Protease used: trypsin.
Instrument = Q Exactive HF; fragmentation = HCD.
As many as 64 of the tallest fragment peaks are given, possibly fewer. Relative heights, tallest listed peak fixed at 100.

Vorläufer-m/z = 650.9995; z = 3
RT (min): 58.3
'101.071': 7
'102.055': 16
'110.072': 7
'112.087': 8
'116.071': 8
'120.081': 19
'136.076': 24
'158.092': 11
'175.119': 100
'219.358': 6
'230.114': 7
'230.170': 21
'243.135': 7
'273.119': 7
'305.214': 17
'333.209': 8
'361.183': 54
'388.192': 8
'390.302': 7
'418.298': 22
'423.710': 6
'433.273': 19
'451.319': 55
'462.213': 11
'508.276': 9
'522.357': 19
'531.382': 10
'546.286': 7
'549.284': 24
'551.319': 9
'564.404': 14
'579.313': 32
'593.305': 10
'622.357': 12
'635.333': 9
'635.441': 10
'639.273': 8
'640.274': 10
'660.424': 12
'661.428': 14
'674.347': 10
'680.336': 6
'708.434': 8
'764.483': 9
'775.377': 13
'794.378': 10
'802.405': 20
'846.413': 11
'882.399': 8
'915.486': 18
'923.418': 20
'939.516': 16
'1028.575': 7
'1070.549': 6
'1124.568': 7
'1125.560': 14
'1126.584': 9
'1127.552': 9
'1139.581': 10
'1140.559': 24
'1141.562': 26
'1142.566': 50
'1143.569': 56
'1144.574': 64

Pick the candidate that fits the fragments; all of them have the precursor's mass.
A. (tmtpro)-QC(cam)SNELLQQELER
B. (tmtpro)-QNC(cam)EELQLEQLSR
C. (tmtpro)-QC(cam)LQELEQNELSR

Pick A, (tmtpro)-QC(cam)SNELLQQELER. Matching the b and y ions to the spectrum gives 12 for A, 2 for B and 3 for C.

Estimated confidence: very high
Annotated peaks: 101.07 (immonium Q), 102.06 (immonium E), 112.09 (immonium R-NH3), 158.09 (y1-NH3), 175.12 (y1), 305.21 (tag ion), 433.27 (b1), 546.29 (y4), 579.31 (y9^2), 593.31 (b2), 674.35 (y5), 680.34 (b3), 794.38 (b4), 802.41 (y6), 915.49 (y7), 923.42 (b5), 1028.58 (y8)
Likely interfering peptide: (tmtpro)-EDPEATQIEAIK(tmtpro), 3+, precursor 651.37. Ions: 451.32 (y1), 549.28 (b2), 564.40 (y2), 635.44 (y3), 764.48 (y4), 775.38 (b4), 846.41 (b5)